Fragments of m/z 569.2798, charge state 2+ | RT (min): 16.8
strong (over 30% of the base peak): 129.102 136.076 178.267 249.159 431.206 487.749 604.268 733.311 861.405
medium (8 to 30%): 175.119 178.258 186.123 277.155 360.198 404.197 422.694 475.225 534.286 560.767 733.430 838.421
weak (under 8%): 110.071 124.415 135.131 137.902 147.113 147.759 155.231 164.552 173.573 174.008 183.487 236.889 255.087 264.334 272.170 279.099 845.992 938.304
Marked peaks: 136.076 Y immonium, 175.119 y(1), 249.159 a(2), 277.155 b(2), 360.198 y(3), 422.694 y(7)-NH3²⁺, 431.206 y(7)²⁺, 475.225 y(4), 487.749 y(8)²⁺, 534.286 b(4), 560.767 precursor-NH3²⁺, 604.268 y(5), 733.311 y(6), 861.405 y(7)
Best match: YLKEEDANR [near certain, 99%]
Formula: C48H76N14O18
Calculated mass: 1136.5462 Da
Intensity explained: 65%
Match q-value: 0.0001
Protein: Cell adhesion molecule 2 (CADM2, A0A096N1T6)
Position in protein: 173-181
Observed mass: 1136.545 Da
Stretches of unproven order: A7-N8

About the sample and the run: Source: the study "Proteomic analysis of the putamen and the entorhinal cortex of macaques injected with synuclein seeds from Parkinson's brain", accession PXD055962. Experimental condition: organism: Papio (baboon). Proteins were proteolysed with trypsin. Note that the data were acquired on Orbitrap Fusion Lumos with HCD fragmentation.